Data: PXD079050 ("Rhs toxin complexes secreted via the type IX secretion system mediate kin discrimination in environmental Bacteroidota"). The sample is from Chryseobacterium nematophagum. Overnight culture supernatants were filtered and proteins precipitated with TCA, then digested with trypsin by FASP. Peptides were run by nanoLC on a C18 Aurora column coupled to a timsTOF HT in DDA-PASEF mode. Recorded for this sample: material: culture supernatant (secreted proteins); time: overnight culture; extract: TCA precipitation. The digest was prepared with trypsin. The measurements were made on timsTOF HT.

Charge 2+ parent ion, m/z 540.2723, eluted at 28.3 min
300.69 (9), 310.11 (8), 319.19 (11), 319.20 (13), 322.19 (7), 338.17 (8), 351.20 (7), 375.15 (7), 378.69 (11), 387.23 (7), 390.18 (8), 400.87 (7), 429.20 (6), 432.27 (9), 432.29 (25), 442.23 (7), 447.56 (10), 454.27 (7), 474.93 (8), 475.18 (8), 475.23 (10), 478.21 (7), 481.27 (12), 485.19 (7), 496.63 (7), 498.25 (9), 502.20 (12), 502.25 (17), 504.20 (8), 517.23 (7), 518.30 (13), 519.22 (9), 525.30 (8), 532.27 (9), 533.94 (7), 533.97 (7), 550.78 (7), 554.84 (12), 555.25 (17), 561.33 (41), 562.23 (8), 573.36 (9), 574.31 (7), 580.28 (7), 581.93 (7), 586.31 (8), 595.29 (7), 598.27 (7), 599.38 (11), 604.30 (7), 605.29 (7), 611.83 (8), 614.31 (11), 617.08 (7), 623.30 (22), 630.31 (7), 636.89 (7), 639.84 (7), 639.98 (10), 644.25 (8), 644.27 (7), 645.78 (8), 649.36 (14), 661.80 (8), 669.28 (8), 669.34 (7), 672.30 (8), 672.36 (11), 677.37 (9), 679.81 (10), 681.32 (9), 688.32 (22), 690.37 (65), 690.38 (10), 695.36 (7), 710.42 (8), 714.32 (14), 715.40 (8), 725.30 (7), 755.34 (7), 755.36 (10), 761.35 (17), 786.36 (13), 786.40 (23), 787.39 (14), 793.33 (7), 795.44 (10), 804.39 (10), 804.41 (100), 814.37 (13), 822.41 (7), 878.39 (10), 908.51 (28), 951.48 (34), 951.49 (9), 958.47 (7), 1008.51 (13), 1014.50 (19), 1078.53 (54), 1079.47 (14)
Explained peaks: 319.19 = y3 | 432.29 = y4 | 561.33 = y5 | 690.37 = y6 | 804.41 = y7 | 951.48 = y8 | 1008.51 = y9 | 390.18 = b4 | 519.22 = b5 | 761.35 = b7 | 672.36 = y6-H2O | 786.40 = y7-H2O | 787.39 = y7-NH3 | 502.20 = b5-NH3 | 814.37 = b8-H2O
First choice: AGFNEELATK
P(correct): 99%
Modified residues: none
Elemental formula: C47H74N12O17
Intensity explained: 32%
Backbone bonds with an ion: 7 of 9
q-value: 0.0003
Source protein: YCII-related domain-containing protein (D1632_03840, A0A3M7LGI5)
Protein positions: 4-13
Taxon: Chryseobacterium nematophagum
Order not fixed by the main ion series: A8-K10